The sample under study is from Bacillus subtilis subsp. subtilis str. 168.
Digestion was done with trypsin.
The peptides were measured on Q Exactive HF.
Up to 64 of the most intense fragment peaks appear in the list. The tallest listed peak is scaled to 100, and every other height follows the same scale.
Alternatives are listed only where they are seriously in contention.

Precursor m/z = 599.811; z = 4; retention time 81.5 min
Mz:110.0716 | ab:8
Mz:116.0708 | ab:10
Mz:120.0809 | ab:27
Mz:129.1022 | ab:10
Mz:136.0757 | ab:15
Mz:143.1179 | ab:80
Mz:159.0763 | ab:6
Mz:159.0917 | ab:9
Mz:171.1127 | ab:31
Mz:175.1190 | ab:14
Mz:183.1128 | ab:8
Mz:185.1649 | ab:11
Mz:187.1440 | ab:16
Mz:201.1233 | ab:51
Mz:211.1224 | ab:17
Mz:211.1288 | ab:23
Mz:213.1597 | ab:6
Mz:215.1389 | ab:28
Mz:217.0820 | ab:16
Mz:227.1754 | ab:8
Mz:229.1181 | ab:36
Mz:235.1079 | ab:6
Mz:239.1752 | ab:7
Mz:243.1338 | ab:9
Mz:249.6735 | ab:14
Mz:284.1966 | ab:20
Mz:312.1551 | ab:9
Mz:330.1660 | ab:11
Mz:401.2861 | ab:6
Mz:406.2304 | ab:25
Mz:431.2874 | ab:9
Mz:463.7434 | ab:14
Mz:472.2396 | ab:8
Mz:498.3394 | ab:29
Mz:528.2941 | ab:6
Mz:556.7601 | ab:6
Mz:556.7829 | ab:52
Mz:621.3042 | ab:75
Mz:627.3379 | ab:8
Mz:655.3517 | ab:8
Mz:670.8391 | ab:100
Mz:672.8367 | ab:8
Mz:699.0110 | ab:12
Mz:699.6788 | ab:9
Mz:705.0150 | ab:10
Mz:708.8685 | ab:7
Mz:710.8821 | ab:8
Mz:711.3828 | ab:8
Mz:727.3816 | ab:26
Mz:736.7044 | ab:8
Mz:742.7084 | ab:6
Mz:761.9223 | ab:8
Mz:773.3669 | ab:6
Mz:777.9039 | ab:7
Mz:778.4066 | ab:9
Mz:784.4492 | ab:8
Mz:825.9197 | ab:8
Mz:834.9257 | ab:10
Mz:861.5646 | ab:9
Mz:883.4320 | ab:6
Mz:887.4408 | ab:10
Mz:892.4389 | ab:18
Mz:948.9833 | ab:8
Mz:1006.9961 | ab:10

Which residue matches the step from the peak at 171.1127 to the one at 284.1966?
The separation is 113.0839, consistent with leucine or isoleucine (L/I) at residue mass 113.0841.

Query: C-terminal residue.
The residue is arginine (R).

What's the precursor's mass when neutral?
It is 2395.215 Da, since (m/z − 1.00728) × 4 gives that value.

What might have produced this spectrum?
GIITDLDNTLVEWDRPNATPR (99%)

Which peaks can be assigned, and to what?
670.8391  y11++
143.1179  a2
621.3042  y10++
556.7829  y9++
201.1233  int. DL-CO
229.1181  int. DL
171.1127  b2
215.1389  int. IT
727.3816  y12++
406.2304  y7++
284.1966  b3
892.4389  y15++
187.1440  int. IT-CO
217.0820  int. TD
175.1190  y1
463.7434  y8++
185.1649  int. LV-CO
330.1660  int. ITD
705.0150  y18+++
834.9257  y14++
778.4066  y13++ M+1
312.1551  int. ITD-H2O
159.0917  W immonium
948.9833  y16++
825.9197  y14-H2O++
227.1754  int. II
655.3517  y6
777.9039  y13++
883.4320  y15-H2O++
742.7084  y19+++
213.1597  int. LV

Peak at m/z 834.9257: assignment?
m/z 834.9257: y14++, the last 14 residues (NTLVEWDRPNATPR), charge 2+.